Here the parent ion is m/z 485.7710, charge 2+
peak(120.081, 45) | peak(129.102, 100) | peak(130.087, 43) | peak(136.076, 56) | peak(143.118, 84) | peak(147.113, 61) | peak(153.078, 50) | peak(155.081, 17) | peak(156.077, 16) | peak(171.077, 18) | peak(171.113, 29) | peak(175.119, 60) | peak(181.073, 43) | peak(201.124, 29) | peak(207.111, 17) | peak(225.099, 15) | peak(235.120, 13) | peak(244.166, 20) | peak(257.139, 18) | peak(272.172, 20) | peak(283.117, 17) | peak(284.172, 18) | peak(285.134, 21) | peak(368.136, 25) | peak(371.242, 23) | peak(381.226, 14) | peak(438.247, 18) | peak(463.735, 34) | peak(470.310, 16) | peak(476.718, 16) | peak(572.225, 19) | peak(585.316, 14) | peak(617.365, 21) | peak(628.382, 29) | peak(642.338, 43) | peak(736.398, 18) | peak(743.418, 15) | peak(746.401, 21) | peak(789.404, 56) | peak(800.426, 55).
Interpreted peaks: a2+ = 143.118 | b2+ = 171.113 | y1+ = 175.119 | y2+ = 272.172 | y3+ = 371.242 | y4+ = 470.310 | y6+ = 628.382 | y8+ = 800.426
Suggested sequence: GLGDSAVVPR (0.99)
Calculated monoisotopic mass: 969.5243 Da
Precursor mass error: +3.2 ppm
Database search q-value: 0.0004
Precursor neutral mass: 969.527 Da
Order taken from the database: G1-L2, G3-D4, S5-A6

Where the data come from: The sample was obtained from Sporothrix sp. Proteolysis was carried out with trypsin. Instrument: Orbitrap Exploris 480, HCD.